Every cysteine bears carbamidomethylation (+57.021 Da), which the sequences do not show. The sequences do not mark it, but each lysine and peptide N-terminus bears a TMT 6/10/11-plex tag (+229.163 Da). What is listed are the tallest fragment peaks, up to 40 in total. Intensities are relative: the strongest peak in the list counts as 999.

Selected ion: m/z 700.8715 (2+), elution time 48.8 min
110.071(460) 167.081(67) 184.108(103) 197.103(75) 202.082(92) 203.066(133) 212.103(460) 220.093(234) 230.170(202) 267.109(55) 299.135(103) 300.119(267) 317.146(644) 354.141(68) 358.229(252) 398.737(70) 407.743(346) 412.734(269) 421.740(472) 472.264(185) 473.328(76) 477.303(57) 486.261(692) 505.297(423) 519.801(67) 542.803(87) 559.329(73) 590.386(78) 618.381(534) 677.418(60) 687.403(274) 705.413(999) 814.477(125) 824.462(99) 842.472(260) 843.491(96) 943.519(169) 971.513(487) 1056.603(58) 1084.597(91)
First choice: QFISHELPNS
Probability: 0.99
Calculated mass: 1399.7299 Da | Precursor error: -1.0 ppm | Cleavages seen: 8 of 9 | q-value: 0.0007 | Stretches of unproven order: N9-S10
Interpreted peaks: imm. H at 110.071, PN-CO internal at 184.108, y2-H2O at 202.082, y2-NH3 at 203.066, PN internal at 212.103, y2 at 220.093, tag ion at 230.170, HE internal at 267.109, y3-H2O at 299.135, y3-NH3 at 300.119, y3 at 317.146, SHE internal at 354.141, b1 at 358.229, b5-H2O(2+) at 412.734, b5(2+) at 421.740, a2 at 477.303, b6(2+) at 486.261, b2 at 505.297, b7(2+) at 542.803, a3 at 590.386, b3 at 618.381, a4 at 677.418, b4-H2O at 687.403, b4 at 705.413, a5 at 814.477, b5-H2O at 824.462, b5 at 842.472, a6 at 943.519, b6 at 971.513, a7 at 1056.603, b7 at 1084.597

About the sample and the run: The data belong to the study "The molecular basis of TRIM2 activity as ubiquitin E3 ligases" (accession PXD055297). The study covers Homo sapiens and Mus musculus. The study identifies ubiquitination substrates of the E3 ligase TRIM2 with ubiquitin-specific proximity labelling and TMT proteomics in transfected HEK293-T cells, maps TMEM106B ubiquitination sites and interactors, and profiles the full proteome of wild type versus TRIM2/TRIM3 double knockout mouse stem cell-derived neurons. Sample conditions: method: TMT isobaric labelling, high pH reversed-phase fractionation, nanoLC-MS/MS DDA; fraction: fraction 10. For digestion, trypsin was used. Fragmentation | HCD.